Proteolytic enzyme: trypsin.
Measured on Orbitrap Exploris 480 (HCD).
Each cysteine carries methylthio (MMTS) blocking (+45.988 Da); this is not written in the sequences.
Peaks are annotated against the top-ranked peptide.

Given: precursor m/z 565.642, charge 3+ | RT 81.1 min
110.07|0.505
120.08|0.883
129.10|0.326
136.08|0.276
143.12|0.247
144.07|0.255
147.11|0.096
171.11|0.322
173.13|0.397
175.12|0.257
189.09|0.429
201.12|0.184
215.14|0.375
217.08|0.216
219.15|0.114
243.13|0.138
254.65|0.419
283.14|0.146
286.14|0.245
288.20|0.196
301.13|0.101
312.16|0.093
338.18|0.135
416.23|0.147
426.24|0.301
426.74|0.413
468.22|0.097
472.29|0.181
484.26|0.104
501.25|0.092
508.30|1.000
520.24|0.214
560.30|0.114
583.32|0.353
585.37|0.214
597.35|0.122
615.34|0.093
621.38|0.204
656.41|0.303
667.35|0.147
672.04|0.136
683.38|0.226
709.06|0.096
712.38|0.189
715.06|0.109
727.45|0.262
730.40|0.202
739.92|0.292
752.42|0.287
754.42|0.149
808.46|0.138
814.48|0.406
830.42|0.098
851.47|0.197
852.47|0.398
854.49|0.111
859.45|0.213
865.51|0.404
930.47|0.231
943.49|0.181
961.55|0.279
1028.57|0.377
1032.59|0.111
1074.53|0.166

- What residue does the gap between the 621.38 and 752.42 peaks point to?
  The gap comes to 131.04. The residue that fits is methionine (M), residue mass 131.04.

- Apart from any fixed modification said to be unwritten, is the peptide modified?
  Modifications to report: none.

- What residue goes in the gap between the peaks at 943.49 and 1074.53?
  The step is 131.04; methionine (M) has residue mass 131.04 and matches it.

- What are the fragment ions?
  y1 +R 175.12
y4 +PHV 508.30
y4(2+) 254.65
y5 +L 621.38
y6 +M 752.42
y7 +L 865.51
y8 +Y 1028.57
y9(2+) +H 583.32
y11(2+) +SI 683.38
y12(2+) +L 739.92
b2 +DT 217.08
b6 667.35
b7 +Y 830.42
b8 +L 943.49
b9 +M 1074.53
b3-H2O 312.16
a2 189.09
internal SIH 338.18
internal SIHY 501.25
immonium H 110.07
immonium Y 136.08

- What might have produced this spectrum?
  DTLSIHYLMLPHVR
ID confidence: 0.99
Probably co-isolated: VAFSAALSLPR [z=2] - b2 171.11, y4 472.29, y5 585.37, y6 656.41, y7 727.45, y8 814.48, y9 961.55, y10 1032.59